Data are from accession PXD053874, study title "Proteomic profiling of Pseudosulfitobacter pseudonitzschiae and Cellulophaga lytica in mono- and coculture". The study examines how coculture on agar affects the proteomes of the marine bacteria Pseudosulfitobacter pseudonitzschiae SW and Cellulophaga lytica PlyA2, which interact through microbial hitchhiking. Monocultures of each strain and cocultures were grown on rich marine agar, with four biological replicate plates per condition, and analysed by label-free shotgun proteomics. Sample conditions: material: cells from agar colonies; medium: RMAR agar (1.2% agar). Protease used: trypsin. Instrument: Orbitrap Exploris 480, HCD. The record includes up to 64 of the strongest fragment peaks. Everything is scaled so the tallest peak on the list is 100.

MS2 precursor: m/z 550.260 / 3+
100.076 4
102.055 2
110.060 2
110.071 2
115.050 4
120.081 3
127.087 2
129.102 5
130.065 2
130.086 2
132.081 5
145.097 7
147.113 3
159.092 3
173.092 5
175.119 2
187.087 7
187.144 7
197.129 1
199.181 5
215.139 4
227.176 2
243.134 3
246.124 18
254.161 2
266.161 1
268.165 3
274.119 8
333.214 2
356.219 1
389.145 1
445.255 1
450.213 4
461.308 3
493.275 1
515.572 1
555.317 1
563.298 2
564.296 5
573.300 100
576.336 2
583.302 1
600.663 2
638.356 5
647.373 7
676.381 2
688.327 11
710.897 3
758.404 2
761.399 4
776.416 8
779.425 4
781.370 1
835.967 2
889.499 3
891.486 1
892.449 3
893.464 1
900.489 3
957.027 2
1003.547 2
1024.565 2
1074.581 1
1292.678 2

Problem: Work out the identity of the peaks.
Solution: 175.119 is y1+, 450.213 is y4+, 563.298 is y5+, 761.399 is y7+, 573.300 is y10++, 688.327 is y12++, 781.370 is y13++, 274.119 is b2+, 389.145 is b3+, 564.296 is y10-H2O++, 246.124 is a2+, 187.144 is internal TI-CO, 197.129 is internal TI-H2O, 215.139 is internal TI, 254.161 is internal PR, 583.302 is internal PRMPT, 159.092 is imm W

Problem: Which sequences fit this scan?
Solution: SWDDPRMPTISGMR
Posterior probability: 99%
Not ruled out: n/a
Looks chimeric with: ATILELHKAFANLEADKSVK/4 at m/z 550.31, with 147.113 is y1+, 173.092 is b2+, 333.214 is y3+, 461.308 is y4+, 576.336 is y5+, 647.373 is y6+, 776.416 is y7+, 889.499 is y8+, 1003.547 is y9+, 1074.581 is y10+, 1292.678 is y12+